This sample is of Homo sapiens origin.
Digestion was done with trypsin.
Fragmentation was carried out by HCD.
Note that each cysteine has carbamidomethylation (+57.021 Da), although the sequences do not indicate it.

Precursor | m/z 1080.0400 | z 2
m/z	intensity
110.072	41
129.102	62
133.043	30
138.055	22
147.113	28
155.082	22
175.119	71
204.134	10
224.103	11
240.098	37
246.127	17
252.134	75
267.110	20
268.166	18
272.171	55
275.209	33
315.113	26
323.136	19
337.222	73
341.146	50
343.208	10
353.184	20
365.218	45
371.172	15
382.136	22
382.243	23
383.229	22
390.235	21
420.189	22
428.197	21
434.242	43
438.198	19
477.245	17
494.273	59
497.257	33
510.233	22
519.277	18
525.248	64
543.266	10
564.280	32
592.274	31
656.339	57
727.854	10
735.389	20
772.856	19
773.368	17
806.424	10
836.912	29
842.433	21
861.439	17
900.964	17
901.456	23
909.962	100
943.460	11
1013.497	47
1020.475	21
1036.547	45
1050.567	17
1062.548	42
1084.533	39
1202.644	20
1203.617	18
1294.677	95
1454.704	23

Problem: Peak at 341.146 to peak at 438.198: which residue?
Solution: A difference of 97.052 is observed; it matches proline (P), residue mass 97.053.

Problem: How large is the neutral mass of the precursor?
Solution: Applying (m/z − 1.00728) × 2 yields 2158.065 Da.

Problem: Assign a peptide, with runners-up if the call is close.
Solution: (pyro)-QQTPPGLCPLAGNSVHEDKK
Match probability: 90%

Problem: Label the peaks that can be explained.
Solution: 110.07 [imm H]; 129.10 [y1-H2O]; 133.04 [imm C(cam)]; 147.11 [y1]; 240.10 [b2]; 252.13 [int. PPG]; 268.17 [int. PGL]; 275.21 [y2]; 323.14 [b3-H2O]; 341.15 [b3]; 353.18 [int. TPPG]; 365.22 [int. PPGL]; 371.17 [int. LCP]; 382.14 [int. HED]; 390.24 [y3]; 420.19 [b4-H2O]; 428.20 [int. PGLC]; 438.20 [b4]; 510.23 [int. HEDK]; 519.28 [y4]; 525.25 [int. PPGLC]; 564.28 [a6]; 592.27 [b6]; 656.34 [y5]; 727.85 [y13++]; 842.43 [y7]; 861.44 [y16++]; 900.96 [y17-H2O++]; 901.46 [y17-NH3++]; 909.96 [y17++]; 1013.50 [y9]; 1084.53 [y10]; 1294.68 [y12]; 1454.70 [y13]

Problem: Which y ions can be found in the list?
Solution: y1, y2, y3, y4, y5, y7, y9, y10, y12, y13, y16 and y17.

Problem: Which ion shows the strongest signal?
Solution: The ion y17++ gives the peak at m/z 909.962; it corresponds to the last 17 residues (PPGLCPLAGNSVHEDKK), charge 2+.